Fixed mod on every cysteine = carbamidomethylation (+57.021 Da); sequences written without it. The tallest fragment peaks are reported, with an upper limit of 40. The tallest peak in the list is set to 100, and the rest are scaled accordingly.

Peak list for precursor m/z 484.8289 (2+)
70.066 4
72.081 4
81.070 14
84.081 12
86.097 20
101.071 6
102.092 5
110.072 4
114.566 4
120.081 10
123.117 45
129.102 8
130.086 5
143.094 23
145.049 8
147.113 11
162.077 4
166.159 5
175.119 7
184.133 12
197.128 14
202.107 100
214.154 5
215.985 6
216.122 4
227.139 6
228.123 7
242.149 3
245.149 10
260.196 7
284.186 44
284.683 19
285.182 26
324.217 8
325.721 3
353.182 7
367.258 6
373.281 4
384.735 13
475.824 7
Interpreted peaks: y1 at 147.113; y2 at 260.196; y3 at 373.281; b2 at 242.149; y1-H2O at 129.102; y1-NH3 at 130.086; b3-NH3 at 353.182; a1 at 101.071; a2 at 214.154; parent-H2O^2+ at 475.824; immonium K-NH3 at 84.081; immonium L/I at 86.097
Best candidate: QLQLLLLK
Probability correct: 90%
Modifications: none; Monoisotopic mass: 967.6430 Da; Precursor error: +0.3 ppm; Matched intensity: 19%; Bond coverage: 4 of 7; Order not fixed by the main ion series: Q1-L2, Q3-L5

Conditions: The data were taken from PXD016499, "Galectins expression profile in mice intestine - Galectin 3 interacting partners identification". The sample material stems from Mus musculus. The sample was digested using trypsin. The fragments were produced by HCD.